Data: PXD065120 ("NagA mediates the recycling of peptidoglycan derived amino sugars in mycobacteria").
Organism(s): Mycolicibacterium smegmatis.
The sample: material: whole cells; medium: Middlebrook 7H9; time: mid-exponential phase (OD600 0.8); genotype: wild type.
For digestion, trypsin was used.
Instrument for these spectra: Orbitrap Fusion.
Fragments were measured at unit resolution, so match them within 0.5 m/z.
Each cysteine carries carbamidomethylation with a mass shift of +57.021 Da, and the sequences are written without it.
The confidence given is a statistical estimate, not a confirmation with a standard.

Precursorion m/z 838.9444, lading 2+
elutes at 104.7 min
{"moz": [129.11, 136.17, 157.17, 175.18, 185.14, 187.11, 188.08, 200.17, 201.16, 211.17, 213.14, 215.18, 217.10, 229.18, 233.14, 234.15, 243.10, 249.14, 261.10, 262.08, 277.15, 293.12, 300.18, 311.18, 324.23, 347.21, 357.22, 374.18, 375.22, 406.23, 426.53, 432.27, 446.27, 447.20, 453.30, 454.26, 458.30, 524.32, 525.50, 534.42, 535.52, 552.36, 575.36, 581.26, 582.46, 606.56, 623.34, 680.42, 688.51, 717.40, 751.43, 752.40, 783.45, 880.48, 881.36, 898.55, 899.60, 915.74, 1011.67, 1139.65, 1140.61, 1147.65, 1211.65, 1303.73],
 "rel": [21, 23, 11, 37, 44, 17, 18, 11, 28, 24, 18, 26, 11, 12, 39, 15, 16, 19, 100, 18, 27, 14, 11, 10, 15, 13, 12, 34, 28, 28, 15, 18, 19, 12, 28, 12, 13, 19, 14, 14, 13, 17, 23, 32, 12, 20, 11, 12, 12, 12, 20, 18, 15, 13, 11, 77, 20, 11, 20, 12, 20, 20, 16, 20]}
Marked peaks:
y1-H2O+ 129.11
Y immonium 136.17
a2+ 233.14
b2-H2O+ 243.10
b2+ 261.10
y3+ 347.21
b3+ 374.18
y4+ 446.27
y5+ 575.36
y6+ 688.51
a6+ 751.43
y7-H2O+ 783.45
y8-H2O+ 880.48
y8+ 898.55
y8+ iso1 899.60
y9+ 1011.67
y10+ 1140.61
y11+ 1303.73
Interpretation: MELYELPLIEVAEK
Posterior probability: 99%
Modifications: none
Elemental formula: C77H125N15O24S
Calculated monoisotopic mass: 1675.8743 Da
Backbone bonds with an ion: 9 of 13
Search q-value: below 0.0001
Protein match: Amidase (amiD, I7FF89)
Position in protein: 1-14
Protein's organism: Mycolicibacterium smegmatis
Measured neutral mass: 1675.874 Da